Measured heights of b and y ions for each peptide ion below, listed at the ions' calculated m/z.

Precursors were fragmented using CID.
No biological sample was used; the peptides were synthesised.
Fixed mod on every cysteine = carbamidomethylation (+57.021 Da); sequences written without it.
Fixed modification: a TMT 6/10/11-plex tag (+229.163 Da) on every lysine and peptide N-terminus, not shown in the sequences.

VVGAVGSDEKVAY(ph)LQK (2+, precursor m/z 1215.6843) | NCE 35
376.28	120	y1
428.31	110	b2
485.33	90	b3
504.33	110	y2
556.37	360	b4
617.42	150	y3
655.43	340	b5
700.91	60	b10++
712.46	100	b6
750.45	50	b11++
758.93	120	y8++
785.96	30	b12++
799.49	100	b7
816.44	60	y9++
860.45	200	y4
888.47	180	y11++
907.48	50	b13++
914.51	999	b8
931.49	270	y5
938.01	100	y12++
964.02	40	b14++
973.52	50	y13++
1002.03	250	y14++
1028.05	190	b15++
1030.55	190	y6
1043.56	380	b9
1051.57	450	y15++
1387.81	190	y7
1400.81	330	b10
1499.88	410	b11
1516.85	340	y8
1570.92	220	b12
1631.88	40	y9
1718.91	70	y10
1775.93	230	y11
1813.95	90	b13
1875.00	50	y12
1927.03	80	b14
1946.04	40	y13

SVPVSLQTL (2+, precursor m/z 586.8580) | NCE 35
233.15	407	y2
361.21	370	y3
416.27	592	b2
474.29	185	y4
513.32	148	b3
561.32	444	y5
612.39	629	b4
699.42	259	b5
757.45	518	y7
812.51	740	b6
940.57	999	b7

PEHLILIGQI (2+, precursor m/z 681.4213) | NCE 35
260.16	20	y2
317.18	60	y3
410.25	360	b5++
430.27	60	y4
456.27	40	b2
466.79	999	b6++
523.33	360	b7++
543.35	110	y5
551.84	220	b8++
593.32	60	b3
615.87	719	b9++
656.43	30	y6
706.41	100	b4
769.52	10	y7
819.49	330	b5
932.58	310	b6
1045.66	350	b7
1102.68	120	b8

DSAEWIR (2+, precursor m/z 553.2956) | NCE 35
175.12	180	y1
288.20	30	y2
345.20	260	b1
432.23	70	b2
474.28	599	y3
503.27	170	b3
603.32	40	y4
632.31	999	b4
674.36	80	y5
761.39	390	y6
818.39	709	b5
931.47	300	b6

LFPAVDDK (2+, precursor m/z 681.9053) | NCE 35
343.25	390	b1
376.28	490	y1
437.25	20	y6++
490.32	589	b2
491.30	559	y2
510.78	60	y7++
587.38	10	b3
606.33	110	y3
658.41	60	b4
705.40	50	y4
757.48	60	b5
776.44	60	y5
872.51	320	b6
873.49	999	y6
987.53	310	b7
1020.56	290	y7